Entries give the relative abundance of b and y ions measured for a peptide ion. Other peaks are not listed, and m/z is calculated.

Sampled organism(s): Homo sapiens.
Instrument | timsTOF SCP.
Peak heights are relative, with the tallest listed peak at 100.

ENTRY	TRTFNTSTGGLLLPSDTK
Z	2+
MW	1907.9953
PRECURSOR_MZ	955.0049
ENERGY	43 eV
363.187 100 (y3)
547.272 96 (y5)
660.356 64 (y6)
808.395 95 (b7)
886.524 11 (y8)
1249.654 49 (b12)

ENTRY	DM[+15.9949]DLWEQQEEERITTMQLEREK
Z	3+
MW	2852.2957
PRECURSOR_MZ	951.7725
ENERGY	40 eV
378.097 55 (b3)
491.181 57 (b4)
674.383 81 (y5)
677.260 71 (b5)
767.406 61 (y12(2+))
859.870 68 (b13(2+))
960.478 95 (y15(2+))
1034.530 64 (y8)
1089.029 86 (y17(2+))
1238.610 100 (y19(2+))

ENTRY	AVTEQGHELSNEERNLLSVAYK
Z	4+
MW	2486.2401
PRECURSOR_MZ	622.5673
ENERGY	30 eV
526.754 32 (b10(2+))
567.314 65 (y5)
596.838 100 (y10(2+))
680.398 64 (y6)
761.897 96 (y13(2+))
1044.029 79 (y18(2+))
1054.024 98 (b19(2+))

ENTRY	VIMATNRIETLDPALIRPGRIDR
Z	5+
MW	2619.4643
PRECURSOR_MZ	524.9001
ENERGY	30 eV
290.146 26 (y2)
308.680 100 (y5(2+))
415.237 12 (b4)
491.799 65 (y8(2+))
516.285 71 (b5)
583.859 61 (y10(2+))
632.386 50 (y11(2+))
679.361 5 (b12(2+))
713.405 53 (y6)
899.513 40 (b8)

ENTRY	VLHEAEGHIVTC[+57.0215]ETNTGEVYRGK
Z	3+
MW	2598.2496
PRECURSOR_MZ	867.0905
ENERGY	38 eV
350.219 37 (b3)
437.214 100 (b8(2+))
479.261 39 (b4)
523.299 49 (y4)
550.298 38 (b5)
593.814 76 (b11(2+))
622.367 44 (y5)
673.830 34 (b12(2+))
679.341 34 (b6)
738.351 53 (b13(2+))
751.410 36 (y6)
873.421 67 (b8)
960.965 55 (y17(2+))
1023.522 33 (y9)
1025.487 30 (y18(2+))
1061.005 52 (y19(2+))
1186.621 28 (b11)